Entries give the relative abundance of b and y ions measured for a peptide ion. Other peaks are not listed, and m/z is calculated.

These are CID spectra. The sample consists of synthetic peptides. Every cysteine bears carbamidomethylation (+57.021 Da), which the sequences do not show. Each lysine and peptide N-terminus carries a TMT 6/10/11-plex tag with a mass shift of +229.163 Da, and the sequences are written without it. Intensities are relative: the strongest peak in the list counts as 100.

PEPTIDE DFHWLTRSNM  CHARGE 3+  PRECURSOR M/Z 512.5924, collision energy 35
315.166 [30] [b3(2+)] 345.197 [54] [b1] 351.133 [1] [y3]
408.206 [54] [b4(2+)] 454.226 [15] [y7(2+)] 464.748 [31] [b5(2+)]
492.266 [30] [b2] 522.756 [5] [y8(2+)] 593.322 [3] [b7(2+)]
596.290 [59] [y9(2+)] 608.282 [67] [y5] 629.324 [100] [b3]
636.838 [3] [b8(2+)] 693.859 [25] [b9(2+)] 721.366 [80] [y6]
907.445 [37] [y7]

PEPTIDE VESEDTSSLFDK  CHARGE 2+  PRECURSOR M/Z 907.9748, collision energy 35
329.239 [12] [b1] 376.276 [70] [y1] 458.281 [24] [b2]
491.303 [13] [y2] 545.313 [8] [b3] 571.301 [2] [y8(2+)]
638.371 [21] [y3] 674.356 [18] [b4] 751.455 [12] [y4]
789.383 [100] [b5] 838.487 [16] [y5] 890.430 [10] [b6]
925.519 [14] [y6] 977.462 [10] [b7] 1026.567 [82] [y7]
1064.495 [11] [b8] 1141.594 [23] [y8] 1177.579 [14] [b9]
1270.636 [7] [y9] 1324.647 [13] [b10] 1357.668 [26] [y10]
1439.674 [91] [b11] 1486.711 [19] [y11]

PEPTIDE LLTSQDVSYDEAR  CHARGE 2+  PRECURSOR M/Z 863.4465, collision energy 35
246.156 [4] [y2] 343.254 [27] [b1] 375.199 [38] [y3]
456.338 [28] [b2] 490.226 [7] [y4] 557.386 [21] [b3]
644.418 [8] [b4] 653.289 [6] [y5] 740.321 [20] [y6]
772.477 [14] [b5] 839.389 [100] [y7] 887.504 [100] [b6]
954.416 [13] [y8] 986.572 [27] [b7] 1073.604 [11] [b8]
1082.475 [8] [y9] 1169.507 [25] [y10] 1236.667 [6] [b9]
1270.555 [45] [y11] 1351.694 [56] [b10] 1383.639 [48] [y12]
1480.737 [20] [b11] 1551.774 [13] [b12]

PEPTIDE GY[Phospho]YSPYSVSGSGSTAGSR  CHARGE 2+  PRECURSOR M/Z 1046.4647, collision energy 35
319.172 [5] [y3] 390.210 [8] [y4] 433.702 [3] [y10(2+)]
483.236 [2] [y11(2+)] 491.257 [9] [y5] 526.752 [3] [y12(2+)]
530.221 [22] [b2] 578.289 [6] [y6] 608.284 [1] [y13(2+)]
635.311 [26] [y7] 693.285 [23] [b3] 700.326 [17] [y15(2+)]
722.343 [17] [y8] 779.364 [36] [y9] 780.317 [26] [b4]
781.858 [9] [y16(2+)] 866.396 [100] [y10] 877.369 [12] [b5]
903.373 [6] [y17(2+)] 965.465 [49] [y11] 1040.433 [4] [b6]
1052.497 [14] [y12] 1127.465 [5] [b7] 1215.560 [14] [y13]
1226.533 [5] [b8] 1312.613 [97] [y14] 1313.565 [48] [b9]
1370.587 [7] [b10] 1399.645 [31] [y15] 1457.619 [6] [b11]
1514.640 [4] [b12] 1562.708 [10] [y16] 1601.672 [1] [b13]
1773.757 [4] [b15] 1805.738 [3] [y17] 1830.778 [4] [b16]
1917.811 [11] [b17]